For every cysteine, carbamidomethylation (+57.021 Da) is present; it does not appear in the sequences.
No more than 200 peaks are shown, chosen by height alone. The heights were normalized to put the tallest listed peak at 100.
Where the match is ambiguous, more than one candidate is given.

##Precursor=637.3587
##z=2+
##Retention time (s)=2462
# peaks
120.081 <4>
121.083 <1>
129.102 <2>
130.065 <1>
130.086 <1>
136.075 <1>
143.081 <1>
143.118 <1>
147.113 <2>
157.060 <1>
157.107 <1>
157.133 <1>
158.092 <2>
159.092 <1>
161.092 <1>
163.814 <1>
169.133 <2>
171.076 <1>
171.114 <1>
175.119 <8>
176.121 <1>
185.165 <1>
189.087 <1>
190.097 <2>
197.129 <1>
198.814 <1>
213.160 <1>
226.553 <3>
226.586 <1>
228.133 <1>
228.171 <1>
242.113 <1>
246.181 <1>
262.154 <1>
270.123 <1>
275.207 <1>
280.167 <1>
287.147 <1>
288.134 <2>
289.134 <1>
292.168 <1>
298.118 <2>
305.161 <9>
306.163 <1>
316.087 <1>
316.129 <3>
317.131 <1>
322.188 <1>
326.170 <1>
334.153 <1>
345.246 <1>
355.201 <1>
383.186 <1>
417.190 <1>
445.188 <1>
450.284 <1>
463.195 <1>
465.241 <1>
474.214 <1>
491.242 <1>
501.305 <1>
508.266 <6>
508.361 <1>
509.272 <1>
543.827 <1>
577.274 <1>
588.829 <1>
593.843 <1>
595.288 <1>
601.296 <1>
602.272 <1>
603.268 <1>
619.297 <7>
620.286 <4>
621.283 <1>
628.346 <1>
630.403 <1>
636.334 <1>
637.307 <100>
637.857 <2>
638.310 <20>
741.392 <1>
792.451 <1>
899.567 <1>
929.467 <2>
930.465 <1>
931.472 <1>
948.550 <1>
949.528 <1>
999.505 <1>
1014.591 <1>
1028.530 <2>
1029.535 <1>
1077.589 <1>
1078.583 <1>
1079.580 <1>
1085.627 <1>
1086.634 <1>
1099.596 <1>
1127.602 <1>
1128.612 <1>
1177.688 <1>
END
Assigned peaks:
- 129.102: y1-H2O
- 130.086: y1-NH3
- 147.113: y1
- 161.092: a2
- 171.076: b2-H2O
- 189.087: b2
- 228.171: y2-H2O
- 242.113: b3-H2O
- 246.181: y2
- 345.246: y3
- 450.284: y8++
- 465.241: b9++
- 593.843: y11++
- 628.346: precursor-H2O++
- 899.567: y8
- 929.467: b9
- 930.465: b9 iso1
- 931.472: b9 iso2
- 1014.591: y9
- 1028.530: b10
- 1029.535: b10 iso1
- 1085.627: y10
- 1086.634: y10 iso1
- 1127.602: b11
- 1128.612: b11 iso1
Likeliest peptide: STADALRVDVVK
Probability: 99%
Mods: none | Calculated monoisotopic mass: 1272.7038 Da | Mass error: -0.7 ppm | Matched intensity: 9% | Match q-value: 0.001 | Taxon: Fervidobacterium pennivorans | Order not shown by the fragments: A5-D9

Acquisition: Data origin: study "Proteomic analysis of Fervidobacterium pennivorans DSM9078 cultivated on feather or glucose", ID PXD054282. Organism(s): Fervidobacterium pennivorans DSM 9078. The protease used was trypsin. Recorded on Orbitrap Exploris 480.